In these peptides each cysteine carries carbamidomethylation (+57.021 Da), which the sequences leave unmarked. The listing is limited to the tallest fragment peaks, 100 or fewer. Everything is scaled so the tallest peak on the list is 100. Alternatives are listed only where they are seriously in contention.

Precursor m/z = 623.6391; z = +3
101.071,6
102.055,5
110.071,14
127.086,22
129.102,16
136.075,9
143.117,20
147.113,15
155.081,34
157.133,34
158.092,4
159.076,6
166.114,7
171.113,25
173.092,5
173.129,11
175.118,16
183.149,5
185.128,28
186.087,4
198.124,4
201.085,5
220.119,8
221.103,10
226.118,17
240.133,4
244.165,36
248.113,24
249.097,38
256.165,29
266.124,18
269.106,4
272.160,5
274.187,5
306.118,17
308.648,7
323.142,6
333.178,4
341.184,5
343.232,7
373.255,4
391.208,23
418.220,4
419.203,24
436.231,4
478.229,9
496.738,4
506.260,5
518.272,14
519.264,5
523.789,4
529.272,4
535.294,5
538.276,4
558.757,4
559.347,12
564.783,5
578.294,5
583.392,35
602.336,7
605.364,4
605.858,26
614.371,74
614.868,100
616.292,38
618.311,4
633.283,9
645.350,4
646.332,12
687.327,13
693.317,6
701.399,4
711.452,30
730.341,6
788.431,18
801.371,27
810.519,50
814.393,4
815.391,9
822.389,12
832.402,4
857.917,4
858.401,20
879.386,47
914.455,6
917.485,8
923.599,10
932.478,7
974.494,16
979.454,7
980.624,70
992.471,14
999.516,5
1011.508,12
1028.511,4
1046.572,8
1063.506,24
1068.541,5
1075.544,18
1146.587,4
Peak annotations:
102.055 immonium E
127.086 a2
129.102 y1-H2O
136.075 immonium Y
147.113 y1
155.081 b2
198.124 a3
226.118 b3
308.648 y6++
333.178 y3
478.229 b9++
506.260 y10++
616.292 y6
618.311 b12-H2O++
687.327 y7
801.371 y8
822.389 y15++
857.917 y16++
858.401 b8
914.455 y9
1011.508 y10
1068.541 b10
Interpretation: GPAPDKYEPLNAPADADK
Certainty: very high, 99%
Modifications: none | Chemical formula: C82H125N21O29 | Calculated mass: 1867.8952 Da | Matched intensity: 20% | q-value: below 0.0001
Apparently also in the isolation window: QHGIVQPIVVR [z=2] - y1 175.118, b2 266.124, y2 274.187, y3 373.255, b4 436.231, b5 535.294, y5 583.392, y6 711.452, y7 810.519, y8 923.599, y9 980.624

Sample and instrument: The proteins were cleaved with trypsin. Fragmentation was carried out by HCD, with Orbitrap Exploris 480 as the instrument.